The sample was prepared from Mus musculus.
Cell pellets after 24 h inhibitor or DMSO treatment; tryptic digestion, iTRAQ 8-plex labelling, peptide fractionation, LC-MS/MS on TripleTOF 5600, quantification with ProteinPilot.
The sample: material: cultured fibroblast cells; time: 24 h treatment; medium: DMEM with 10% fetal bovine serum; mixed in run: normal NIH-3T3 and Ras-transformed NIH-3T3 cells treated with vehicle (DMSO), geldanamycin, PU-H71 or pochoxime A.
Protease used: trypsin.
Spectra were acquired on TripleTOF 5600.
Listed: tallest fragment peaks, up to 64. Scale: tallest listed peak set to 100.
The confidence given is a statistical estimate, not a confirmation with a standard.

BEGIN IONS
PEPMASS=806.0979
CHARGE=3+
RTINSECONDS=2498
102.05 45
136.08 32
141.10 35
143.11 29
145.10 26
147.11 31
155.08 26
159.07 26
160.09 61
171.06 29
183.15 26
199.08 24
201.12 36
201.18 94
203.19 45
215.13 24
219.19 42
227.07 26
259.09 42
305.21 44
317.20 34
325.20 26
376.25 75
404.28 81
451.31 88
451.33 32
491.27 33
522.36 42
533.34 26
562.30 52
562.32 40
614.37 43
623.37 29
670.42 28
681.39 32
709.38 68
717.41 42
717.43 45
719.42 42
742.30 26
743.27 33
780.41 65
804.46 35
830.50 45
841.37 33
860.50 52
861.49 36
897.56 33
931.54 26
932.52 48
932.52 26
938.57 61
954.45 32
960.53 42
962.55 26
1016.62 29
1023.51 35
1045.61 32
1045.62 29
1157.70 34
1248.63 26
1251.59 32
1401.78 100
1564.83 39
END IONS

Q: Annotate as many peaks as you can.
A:
  451.31 y1 +K[iTRAQ8plex]
  614.37 y2 +Y
  938.57 y6
  376.25 b1 +[iTRAQ8plex]-A
  562.32 b3 +AD
  709.38 b4 +F
  780.41 b5 +A
  1023.51 b7 +QD
  1251.59 b9 +ID
  681.39 a4
  136.08 Imm-Y

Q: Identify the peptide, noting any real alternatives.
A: [iTRAQ8plex]-AADFAQDIDINPGAVYK[iTRAQ8plex], firm

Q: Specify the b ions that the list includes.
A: b1, b3, b4, b5, b7 and b9.

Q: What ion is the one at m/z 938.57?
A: The annotation at m/z 938.57 is y6, which stands for the last 6 residues (PGAVYK), charge 1+.

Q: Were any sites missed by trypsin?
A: None.

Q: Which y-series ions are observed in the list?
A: y1, y2 and y6.